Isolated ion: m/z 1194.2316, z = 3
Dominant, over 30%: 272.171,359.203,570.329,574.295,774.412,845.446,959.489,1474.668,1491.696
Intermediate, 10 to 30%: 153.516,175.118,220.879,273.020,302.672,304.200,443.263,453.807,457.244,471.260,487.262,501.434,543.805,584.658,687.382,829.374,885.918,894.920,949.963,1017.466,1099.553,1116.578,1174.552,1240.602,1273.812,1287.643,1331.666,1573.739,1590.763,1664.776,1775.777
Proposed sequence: LPPYVSNMDRLGDSELAMVC[Carbamidomethyl]SQRN[Deamidated]ASLSQSPR via the M+1 peak 70%; or LPPYVSN[Deamidated]MDRLGDSELAMVC[Carbamidomethyl]SQRNASLSQSPR via the M+1 peak 10%; or LPPYVSNMDRLGDSELAMVC[Carbamidomethyl]SQ[Deamidated]RNASLSQSPR via the M+1 peak 5%
Protein: WD repeat-containing protein 91 (WDR91, A4D1P6) | Location: 227-258 | Species: Homo sapiens
Ion assignments for the first candidate: 574.295 y5+; 359.203 y3+; 1491.696 y13+; 774.412 y7+; 570.329 b5+; 272.171 y2+; 845.446 y8+; 1474.668 y13-NH3+; 687.382 y6+; 1331.666 y12+; 829.374 b15-NH3++; 1116.578 y10+; 457.244 internal PPYV; 1573.739 y14-NH3+; 1017.466 b9+; 1590.763 y14+; 175.118 y1+; 885.918 b16-NH3++; 487.262 y4+; 471.260 b4+; 1099.553 y10-NH3+; 443.263 a4+

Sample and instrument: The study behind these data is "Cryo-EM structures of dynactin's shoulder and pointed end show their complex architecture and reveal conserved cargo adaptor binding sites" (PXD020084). The biological source of the sample is Homo sapiens. Experimental condition: run type: fraction series; material: purified dynactin complex from brain; treatment: BS3 crosslinking; dose: 1.5 mM BS3; time: 2 hours crosslinking at 4 °C; extract: peptide size exclusion crosslink enrichment; fraction: SEC fraction 10. The proteins underwent trypsin digestion. The peptides were measured on Orbitrap Fusion Lumos.